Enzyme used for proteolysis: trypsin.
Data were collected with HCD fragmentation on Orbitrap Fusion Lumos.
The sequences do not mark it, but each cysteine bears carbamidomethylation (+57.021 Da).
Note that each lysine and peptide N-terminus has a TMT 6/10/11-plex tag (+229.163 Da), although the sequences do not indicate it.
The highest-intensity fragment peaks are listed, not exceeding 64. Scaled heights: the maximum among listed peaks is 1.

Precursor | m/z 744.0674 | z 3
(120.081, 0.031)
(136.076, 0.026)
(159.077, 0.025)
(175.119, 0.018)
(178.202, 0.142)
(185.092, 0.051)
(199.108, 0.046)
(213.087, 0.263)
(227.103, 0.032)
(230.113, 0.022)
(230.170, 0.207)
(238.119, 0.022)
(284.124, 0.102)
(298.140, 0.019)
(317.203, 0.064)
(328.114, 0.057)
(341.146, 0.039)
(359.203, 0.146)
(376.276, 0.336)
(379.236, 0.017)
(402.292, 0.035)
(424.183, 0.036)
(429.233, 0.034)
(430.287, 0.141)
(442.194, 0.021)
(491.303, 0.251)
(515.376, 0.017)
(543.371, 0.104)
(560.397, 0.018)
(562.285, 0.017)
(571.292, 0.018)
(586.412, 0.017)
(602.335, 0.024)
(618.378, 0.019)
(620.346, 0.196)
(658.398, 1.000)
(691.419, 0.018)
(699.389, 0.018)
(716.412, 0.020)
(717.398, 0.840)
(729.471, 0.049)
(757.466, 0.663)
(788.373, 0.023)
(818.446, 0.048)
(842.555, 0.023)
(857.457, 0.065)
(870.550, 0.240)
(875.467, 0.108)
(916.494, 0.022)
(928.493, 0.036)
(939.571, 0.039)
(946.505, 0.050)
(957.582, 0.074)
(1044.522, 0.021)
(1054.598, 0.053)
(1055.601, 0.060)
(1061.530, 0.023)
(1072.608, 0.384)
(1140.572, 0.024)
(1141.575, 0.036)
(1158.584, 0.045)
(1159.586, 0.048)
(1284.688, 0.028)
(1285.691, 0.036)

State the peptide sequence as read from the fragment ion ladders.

The precursor ion at m/z 744.0674 carries charge 3+, so its neutral mass is 2229.180 Da.

The y series is read from the C-terminus and starts from water plus a proton (19.018):
y1 376.276: +357.258 = K(+229.16)
y2 491.303: +115.027 = D
y3 620.346: +129.043 = E
y4 717.398: +97.052 = P
y5 818.446: +101.048 = T
y6 875.467: +57.021 = G
y7 946.505: +71.038 = A
y8 1061.530: +115.025 = D
y9 1158.584: +97.054 = P
The whole peptide (MH+) lies 1071.60 above the last y ion, matching a gap of unknown composition

Start at 1.007 (a proton) and follow the b series from the N-terminus:
b1 317.203: +316.196 = S with the terminal +229.16
b2 430.287: +113.084 = L/I
b3 543.371: +113.084 = L/I
b4 658.398: +115.027 = D
b5 757.466: +99.068 = V
b6 870.550: +113.084 = L/I
b7 957.582: +87.032 = S
b8 1072.608: +115.026 = D
b10 1284.688: +212.080 = perhaps D + P (order unknown)

The assignment is SLLDVISDPDAGTPEDK, and calculation gives its mass as 2229.178 Da. The ladders do not distinguish L from I.

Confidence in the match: high
Peak labels: b4+ (658.398); y4+ (717.398); b5+ (757.466); b8+ (1072.608); y1+ (376.276); int DP (213.087); y2+ (491.303); b6+ (870.550); tag ion (230.170); y3+ (620.346); y4++ (359.203); b2+ (430.287); y6+ (875.467); b3+ (543.371); int PDA (284.124); b7+ (957.582); y6-H2O+ (857.457); b1+ (317.203); b8-H2O+ isotope (1055.601); int DPD (328.114); b8-H2O+ (1054.598); int DP-CO (185.092); y7+ (946.505); a5+ (729.471); y9+ isotope (1159.586); y5+ (818.446); int TP (199.108); y9+ (1158.584); b7-H2O+ (939.571); int PDAG (341.146); b10+ isotope (1285.691); y7-H2O+ (928.493); a2+ (402.292); y6-H2O++ (429.233); int PE (227.103); b10+ (1284.688); int GT (159.077); y9-H2O+ (1140.572); y3-H2O+ (602.335); y8+ (1061.530); a6+ (842.555); int AGT (230.113); int PDAGT (442.194); y4-H2O+ (699.389); a3+ (515.376)